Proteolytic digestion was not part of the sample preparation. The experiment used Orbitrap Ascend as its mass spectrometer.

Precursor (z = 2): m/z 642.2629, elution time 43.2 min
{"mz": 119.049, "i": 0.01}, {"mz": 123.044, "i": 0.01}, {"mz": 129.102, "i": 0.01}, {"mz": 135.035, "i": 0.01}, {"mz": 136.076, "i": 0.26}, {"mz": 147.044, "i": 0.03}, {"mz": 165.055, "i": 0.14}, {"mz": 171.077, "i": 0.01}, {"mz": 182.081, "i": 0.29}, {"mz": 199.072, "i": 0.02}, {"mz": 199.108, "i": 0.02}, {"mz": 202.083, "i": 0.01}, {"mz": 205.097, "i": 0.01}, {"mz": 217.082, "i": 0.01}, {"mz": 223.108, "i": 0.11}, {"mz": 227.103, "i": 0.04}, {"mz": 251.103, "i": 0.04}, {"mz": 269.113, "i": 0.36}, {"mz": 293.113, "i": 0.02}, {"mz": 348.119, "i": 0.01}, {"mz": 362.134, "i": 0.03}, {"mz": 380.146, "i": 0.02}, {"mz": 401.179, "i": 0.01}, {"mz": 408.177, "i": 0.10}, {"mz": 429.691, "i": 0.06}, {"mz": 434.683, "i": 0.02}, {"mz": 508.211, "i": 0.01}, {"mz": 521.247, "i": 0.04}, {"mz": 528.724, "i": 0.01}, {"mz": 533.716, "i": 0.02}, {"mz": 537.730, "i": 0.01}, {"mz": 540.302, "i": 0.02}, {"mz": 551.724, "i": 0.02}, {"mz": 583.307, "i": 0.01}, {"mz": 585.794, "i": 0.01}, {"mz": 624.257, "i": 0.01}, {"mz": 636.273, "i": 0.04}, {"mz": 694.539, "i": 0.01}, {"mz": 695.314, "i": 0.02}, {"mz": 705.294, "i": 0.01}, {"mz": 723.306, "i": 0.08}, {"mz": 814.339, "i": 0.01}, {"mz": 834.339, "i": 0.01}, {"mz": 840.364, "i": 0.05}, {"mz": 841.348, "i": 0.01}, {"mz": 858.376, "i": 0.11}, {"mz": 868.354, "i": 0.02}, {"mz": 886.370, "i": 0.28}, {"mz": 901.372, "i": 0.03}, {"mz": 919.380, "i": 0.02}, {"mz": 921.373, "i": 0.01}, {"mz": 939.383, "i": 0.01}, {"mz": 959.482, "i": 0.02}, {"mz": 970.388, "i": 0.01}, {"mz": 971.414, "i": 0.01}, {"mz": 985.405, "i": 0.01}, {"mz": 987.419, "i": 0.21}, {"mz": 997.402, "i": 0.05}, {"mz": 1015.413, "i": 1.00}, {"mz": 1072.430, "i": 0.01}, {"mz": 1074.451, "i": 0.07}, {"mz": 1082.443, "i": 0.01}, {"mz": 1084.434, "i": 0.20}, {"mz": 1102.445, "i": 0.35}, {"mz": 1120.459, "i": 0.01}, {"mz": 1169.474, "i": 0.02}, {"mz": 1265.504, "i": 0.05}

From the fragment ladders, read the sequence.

Given a precursor m/z of 642.2629 and a charge of 2+, the neutral mass equals 1282.511 Da.

y series, reading in from the C-terminus, initial value water plus a proton (19.018):
y1 182.081: +163.063 = Y
y2 269.113: +87.032 = S
y 919.380: +650.267 = a stretch that the mass alone does not identify
y 1082.443: +163.063 = Y
y 1169.474: +87.031 = S
Beyond the last y ion, up to the whole peptide (MH+): 114.04 = a gap consistent with N, or G + G

The b series goes from the N-terminus, and its starting value is a proton (1.007):
b 202.083: +201.076 = a gap consistent with N + S
b 521.247: +319.164 = a gap consistent with R + Y
b 636.273: +115.026 = D
b 723.306: +87.033 = S
b 886.370: +163.064 = Y
b 1015.413: +129.043 = E
b 1102.445: +87.032 = S
Step from the final b ion to the whole peptide (MH+ - H2O): 163.06 = Y

b 521.247 plus y 919.380 differs from the neutral mass plus two protons by 156.10 = R

Partial sequence: {114.04}SYRDSYESY.

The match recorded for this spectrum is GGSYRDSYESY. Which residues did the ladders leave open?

114.04 = GG (calculated 114.043)
Its calculated mass is 1282.510 Da, and the precursor gives 1282.511.

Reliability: 99%
Peak labels:
182.081,y1
269.113,y2
919.380,y7
1082.443,y8
1169.474,y9
202.083,b3
521.247,b5
636.273,b6
723.306,b7
886.370,b8
1015.413,b9
508.211,b9(2+)
1102.445,b10
551.724,b10(2+)
251.103,y2-H2O
380.146,y3-H2O
901.372,y7-H2O
705.294,b7-H2O
868.354,b8-H2O
434.683,b8-H2O(2+)
997.402,b9-H2O
1084.434,b10-H2O
695.314,a7
858.376,a8
987.419,a9
1074.451,a10
199.072,int(ES-H2O)
217.082,int(ES)
293.113,int(YE)
136.076,Y immonium